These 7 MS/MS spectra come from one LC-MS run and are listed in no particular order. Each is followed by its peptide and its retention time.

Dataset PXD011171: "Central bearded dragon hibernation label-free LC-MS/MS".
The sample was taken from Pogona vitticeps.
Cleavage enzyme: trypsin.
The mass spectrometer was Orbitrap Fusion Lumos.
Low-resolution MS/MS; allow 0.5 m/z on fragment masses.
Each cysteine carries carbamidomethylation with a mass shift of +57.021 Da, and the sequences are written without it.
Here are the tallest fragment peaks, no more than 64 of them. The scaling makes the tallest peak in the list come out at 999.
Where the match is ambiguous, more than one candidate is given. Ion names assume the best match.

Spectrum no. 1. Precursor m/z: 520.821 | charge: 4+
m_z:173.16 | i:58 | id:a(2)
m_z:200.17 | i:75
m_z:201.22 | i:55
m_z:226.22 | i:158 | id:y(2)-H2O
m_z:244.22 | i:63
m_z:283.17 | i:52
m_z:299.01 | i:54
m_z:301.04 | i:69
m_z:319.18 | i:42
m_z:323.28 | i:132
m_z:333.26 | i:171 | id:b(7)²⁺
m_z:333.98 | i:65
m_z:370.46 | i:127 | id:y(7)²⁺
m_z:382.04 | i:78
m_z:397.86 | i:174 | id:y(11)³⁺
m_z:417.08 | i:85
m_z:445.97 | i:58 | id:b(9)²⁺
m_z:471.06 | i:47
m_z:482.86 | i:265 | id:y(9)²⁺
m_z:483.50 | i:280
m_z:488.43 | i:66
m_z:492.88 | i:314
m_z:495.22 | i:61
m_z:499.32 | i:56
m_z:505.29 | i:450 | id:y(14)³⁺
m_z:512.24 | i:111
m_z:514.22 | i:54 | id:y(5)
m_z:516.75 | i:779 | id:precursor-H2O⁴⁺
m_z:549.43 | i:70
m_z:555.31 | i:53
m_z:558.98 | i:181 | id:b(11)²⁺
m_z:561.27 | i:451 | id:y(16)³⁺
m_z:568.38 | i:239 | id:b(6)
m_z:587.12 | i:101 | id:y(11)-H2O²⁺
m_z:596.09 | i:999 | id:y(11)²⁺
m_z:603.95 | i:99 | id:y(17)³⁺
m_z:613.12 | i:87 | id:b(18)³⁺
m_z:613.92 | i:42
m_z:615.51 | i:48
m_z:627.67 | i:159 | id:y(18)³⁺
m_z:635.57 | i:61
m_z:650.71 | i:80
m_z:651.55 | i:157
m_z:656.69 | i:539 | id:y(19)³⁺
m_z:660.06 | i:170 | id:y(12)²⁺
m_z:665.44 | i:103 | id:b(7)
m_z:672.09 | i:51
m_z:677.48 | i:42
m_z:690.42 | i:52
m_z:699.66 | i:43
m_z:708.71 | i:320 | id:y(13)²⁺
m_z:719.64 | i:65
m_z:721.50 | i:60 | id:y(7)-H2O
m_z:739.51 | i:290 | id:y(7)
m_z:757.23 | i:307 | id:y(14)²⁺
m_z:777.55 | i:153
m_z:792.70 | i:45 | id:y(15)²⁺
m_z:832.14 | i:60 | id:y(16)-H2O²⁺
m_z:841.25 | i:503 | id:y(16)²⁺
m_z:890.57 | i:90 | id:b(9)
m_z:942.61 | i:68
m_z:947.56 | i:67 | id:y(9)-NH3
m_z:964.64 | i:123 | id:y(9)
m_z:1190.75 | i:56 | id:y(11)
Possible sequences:
1) LSAKPAPPKPEPKPKKAAPK (prob. 0.99)
Eluted at 27.8 min

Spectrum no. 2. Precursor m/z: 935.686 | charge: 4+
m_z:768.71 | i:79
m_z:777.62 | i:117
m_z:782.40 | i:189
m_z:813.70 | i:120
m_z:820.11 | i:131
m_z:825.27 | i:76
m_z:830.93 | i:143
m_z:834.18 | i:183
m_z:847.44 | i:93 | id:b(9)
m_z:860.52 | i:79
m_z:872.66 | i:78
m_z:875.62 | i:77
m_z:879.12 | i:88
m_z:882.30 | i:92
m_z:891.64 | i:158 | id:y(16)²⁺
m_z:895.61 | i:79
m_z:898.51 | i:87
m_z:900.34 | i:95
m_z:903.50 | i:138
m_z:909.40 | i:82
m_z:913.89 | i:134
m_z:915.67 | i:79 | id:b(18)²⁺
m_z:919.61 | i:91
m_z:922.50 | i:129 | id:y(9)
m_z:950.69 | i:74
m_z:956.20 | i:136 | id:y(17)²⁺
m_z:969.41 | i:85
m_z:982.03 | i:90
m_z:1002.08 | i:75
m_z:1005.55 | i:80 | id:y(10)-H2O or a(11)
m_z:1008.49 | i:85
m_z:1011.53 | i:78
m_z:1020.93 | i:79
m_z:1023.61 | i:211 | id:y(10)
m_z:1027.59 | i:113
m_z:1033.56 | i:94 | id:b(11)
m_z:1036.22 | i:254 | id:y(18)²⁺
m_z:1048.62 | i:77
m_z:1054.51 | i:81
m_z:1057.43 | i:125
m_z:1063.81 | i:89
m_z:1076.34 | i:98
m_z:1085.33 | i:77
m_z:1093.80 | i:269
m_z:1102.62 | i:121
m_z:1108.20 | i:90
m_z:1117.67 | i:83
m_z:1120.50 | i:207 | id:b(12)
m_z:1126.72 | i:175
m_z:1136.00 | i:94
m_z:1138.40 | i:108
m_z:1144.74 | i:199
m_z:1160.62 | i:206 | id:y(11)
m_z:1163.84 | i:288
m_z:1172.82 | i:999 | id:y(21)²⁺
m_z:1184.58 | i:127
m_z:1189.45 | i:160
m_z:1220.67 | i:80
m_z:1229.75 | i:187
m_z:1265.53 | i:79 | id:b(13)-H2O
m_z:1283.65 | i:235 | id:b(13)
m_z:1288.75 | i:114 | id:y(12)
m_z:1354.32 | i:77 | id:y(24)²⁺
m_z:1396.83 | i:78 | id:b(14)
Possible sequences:
1) SSSTGGEKLGESYIGTDCEDIHQKHTSGAQSGIFR (prob. 0.99)
Eluted at 45.5 min

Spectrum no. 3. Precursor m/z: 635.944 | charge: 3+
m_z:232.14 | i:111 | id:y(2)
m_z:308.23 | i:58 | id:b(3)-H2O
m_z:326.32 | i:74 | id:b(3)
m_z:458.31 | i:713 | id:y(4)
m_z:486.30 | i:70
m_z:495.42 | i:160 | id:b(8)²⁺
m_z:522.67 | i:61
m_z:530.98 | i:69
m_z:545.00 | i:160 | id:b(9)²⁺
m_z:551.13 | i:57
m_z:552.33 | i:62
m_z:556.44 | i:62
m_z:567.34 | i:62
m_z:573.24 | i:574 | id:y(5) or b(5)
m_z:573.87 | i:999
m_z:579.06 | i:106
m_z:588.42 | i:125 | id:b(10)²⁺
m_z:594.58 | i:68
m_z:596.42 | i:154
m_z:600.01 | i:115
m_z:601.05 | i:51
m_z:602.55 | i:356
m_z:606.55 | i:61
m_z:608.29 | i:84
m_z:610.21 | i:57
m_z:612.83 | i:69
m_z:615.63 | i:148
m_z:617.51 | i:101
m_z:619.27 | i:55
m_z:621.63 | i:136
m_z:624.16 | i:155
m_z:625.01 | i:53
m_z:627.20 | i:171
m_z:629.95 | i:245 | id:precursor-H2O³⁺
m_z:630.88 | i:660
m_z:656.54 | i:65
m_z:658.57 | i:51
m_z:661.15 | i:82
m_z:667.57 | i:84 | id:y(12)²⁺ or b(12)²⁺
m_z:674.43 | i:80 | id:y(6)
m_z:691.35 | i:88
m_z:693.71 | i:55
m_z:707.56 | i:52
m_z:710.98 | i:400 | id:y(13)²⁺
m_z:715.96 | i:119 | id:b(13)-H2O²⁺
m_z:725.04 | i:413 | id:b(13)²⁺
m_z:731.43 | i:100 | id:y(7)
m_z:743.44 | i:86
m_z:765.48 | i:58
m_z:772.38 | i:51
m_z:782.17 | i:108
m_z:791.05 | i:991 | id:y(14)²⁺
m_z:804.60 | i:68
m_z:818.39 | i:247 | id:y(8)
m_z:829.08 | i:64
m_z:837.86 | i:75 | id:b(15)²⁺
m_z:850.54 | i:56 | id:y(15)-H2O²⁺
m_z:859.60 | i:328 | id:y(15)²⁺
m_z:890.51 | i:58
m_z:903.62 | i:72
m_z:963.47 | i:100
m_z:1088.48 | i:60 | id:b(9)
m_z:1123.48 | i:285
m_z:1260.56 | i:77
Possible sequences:
1) TSHCSMREVSGTDPEGR (prob. 0.99)
Eluted at 32.9 min

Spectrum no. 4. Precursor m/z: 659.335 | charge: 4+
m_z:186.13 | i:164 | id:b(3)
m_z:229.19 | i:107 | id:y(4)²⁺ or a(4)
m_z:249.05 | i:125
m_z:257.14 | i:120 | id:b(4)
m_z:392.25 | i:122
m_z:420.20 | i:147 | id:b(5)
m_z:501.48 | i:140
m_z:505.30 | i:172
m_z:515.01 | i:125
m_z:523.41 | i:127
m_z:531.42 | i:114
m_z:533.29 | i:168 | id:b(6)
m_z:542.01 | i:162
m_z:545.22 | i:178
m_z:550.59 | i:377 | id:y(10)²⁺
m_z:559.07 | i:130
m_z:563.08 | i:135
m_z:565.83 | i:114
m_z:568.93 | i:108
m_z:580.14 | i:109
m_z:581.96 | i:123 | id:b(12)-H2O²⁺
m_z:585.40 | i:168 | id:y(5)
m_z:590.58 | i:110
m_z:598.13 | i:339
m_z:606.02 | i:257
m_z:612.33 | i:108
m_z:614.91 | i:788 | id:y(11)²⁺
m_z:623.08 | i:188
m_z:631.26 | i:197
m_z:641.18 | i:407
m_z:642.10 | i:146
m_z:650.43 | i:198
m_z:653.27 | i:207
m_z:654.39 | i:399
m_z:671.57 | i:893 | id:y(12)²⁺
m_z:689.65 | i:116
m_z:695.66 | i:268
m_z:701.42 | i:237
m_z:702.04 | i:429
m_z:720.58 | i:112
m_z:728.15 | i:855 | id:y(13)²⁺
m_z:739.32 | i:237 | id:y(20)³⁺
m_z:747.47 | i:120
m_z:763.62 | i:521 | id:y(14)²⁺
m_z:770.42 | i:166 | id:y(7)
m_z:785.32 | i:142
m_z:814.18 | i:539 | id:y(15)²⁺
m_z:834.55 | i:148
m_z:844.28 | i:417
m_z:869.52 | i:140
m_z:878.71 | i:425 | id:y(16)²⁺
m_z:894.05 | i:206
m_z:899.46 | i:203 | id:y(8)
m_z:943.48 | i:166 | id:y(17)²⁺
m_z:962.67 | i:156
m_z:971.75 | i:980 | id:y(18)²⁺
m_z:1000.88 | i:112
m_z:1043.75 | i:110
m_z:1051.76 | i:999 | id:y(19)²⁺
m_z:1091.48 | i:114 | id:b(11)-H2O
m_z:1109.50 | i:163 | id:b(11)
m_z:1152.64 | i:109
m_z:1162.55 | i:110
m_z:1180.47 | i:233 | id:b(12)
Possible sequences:
1) GAGAYICGEETALIESLEGKQGKPR (prob. 0.99)
Eluted at 64.6 min

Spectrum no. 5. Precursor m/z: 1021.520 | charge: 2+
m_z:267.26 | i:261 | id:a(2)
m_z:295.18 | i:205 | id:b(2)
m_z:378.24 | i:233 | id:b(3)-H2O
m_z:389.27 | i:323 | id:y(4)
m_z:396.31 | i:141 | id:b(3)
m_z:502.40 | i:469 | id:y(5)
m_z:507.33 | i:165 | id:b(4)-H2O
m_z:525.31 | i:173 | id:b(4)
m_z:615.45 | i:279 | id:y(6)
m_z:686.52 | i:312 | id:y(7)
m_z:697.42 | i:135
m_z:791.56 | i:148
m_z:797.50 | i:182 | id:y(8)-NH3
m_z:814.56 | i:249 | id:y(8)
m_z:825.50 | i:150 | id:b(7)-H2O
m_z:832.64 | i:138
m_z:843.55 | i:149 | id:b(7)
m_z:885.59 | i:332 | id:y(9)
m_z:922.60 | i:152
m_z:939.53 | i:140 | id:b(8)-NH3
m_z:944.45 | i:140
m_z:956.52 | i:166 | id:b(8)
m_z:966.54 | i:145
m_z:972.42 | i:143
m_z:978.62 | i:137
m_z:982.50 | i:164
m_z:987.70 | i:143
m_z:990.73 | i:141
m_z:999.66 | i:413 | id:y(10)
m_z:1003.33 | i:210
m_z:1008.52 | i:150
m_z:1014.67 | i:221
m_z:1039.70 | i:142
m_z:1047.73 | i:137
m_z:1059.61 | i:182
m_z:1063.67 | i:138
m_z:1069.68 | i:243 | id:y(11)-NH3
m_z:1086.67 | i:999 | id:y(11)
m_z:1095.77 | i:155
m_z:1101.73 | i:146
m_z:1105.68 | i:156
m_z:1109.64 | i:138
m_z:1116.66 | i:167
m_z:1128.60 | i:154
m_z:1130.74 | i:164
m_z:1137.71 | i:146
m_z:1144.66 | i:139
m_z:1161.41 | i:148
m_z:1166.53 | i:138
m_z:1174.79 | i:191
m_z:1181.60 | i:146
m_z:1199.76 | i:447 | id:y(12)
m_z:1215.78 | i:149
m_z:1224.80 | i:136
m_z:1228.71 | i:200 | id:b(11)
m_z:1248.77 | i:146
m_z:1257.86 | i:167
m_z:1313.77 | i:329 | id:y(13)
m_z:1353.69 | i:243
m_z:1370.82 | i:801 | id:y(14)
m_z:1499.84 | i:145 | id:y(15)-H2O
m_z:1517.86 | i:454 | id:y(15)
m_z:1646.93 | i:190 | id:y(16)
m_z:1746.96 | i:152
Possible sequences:
1) FFTEFGNLSNAQAILGNAK (prob. 0.99)
Eluted at 67.3 min

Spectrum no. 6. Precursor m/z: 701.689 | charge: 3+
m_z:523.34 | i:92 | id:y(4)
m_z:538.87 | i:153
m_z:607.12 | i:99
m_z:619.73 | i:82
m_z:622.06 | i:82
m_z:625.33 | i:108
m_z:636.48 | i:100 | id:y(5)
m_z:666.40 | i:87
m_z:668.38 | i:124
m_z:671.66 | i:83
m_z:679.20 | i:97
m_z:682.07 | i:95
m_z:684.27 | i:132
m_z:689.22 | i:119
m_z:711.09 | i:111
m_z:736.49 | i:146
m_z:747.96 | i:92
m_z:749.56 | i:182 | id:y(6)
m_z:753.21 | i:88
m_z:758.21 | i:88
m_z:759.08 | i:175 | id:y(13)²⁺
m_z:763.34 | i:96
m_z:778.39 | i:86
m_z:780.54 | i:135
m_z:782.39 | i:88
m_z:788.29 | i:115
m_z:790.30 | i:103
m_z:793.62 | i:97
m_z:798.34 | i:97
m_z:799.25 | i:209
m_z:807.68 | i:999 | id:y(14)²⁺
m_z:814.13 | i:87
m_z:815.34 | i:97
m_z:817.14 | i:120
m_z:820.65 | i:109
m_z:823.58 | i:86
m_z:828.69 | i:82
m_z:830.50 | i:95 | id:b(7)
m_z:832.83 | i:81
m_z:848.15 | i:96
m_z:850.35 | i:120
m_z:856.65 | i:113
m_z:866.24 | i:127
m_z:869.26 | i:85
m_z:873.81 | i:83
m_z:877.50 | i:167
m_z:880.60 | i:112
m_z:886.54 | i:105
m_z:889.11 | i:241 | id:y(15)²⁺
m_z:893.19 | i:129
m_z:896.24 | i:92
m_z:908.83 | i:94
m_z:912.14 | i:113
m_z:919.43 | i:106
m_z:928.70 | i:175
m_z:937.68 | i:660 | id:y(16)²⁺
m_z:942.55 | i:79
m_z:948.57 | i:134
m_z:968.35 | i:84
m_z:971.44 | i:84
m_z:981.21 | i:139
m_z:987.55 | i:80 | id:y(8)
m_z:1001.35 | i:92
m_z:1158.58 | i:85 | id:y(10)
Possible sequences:
1) TKPYPWGDGNHTLLHNPR (prob. 0.99)
Eluted at 45.0 min

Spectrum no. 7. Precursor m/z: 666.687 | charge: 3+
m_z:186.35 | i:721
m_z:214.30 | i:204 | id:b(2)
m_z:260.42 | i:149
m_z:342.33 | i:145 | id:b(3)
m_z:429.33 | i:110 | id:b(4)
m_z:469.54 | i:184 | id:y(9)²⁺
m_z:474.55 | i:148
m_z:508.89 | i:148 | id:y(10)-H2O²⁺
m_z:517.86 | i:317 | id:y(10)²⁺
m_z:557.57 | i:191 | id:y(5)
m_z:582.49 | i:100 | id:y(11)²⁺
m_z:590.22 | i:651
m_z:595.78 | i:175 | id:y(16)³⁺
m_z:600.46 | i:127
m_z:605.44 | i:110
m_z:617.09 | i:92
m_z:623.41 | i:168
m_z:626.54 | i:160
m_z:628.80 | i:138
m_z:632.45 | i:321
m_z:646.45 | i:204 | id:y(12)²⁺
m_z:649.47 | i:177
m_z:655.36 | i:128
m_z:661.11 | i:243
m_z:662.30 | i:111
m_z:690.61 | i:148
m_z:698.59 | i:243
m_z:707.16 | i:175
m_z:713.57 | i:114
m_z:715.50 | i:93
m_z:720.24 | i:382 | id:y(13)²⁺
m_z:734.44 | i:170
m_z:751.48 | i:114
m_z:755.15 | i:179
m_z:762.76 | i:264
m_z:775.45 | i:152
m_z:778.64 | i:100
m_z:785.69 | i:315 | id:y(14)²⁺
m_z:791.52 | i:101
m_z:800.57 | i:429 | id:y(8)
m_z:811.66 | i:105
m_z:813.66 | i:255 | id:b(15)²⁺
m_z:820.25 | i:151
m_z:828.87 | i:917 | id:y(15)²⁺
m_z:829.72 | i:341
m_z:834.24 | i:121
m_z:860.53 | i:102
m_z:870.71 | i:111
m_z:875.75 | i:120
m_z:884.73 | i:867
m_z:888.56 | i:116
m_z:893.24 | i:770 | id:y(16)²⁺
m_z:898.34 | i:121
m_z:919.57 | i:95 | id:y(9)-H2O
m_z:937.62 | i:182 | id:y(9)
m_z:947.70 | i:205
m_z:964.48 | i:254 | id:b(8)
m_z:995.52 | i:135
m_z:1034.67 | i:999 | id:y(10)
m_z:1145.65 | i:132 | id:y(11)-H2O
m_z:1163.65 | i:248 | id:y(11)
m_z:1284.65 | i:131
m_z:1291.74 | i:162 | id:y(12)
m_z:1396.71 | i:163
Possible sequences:
1) NVQSMFKEPHGADIALLK (prob. 0.99)
Eluted at 54.4 min